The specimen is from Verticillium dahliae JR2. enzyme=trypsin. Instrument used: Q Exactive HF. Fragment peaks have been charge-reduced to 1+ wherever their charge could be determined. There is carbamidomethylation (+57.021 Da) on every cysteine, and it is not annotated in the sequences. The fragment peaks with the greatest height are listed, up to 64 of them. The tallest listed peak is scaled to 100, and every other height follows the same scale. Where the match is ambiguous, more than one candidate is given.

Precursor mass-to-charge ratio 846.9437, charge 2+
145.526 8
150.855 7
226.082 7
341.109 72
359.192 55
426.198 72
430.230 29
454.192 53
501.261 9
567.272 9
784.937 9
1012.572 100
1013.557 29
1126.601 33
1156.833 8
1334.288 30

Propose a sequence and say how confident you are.
[Gln->pyro-Glu]-QNDLLNPTSLLAAPDK (confidence 99%)

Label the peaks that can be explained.
ion	m/z
b2	226.082
b3	341.109
y3	359.192
a4	426.198
y4	430.230
b4	454.192
y5	501.261
b5	567.272
y10	1012.572
y11	1126.601

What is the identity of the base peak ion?
What appears at m/z 1012.572 is y10, namely the last 10 residues (PTSLLAAPDK), charge 1+.

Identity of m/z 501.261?
The annotation at m/z 501.261 is y5, which stands for the last 5 residues (AAPDK), charge 1+.

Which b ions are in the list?
b2, b3, b4 and b5.

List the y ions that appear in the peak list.
y3, y4, y5, y10 and y11.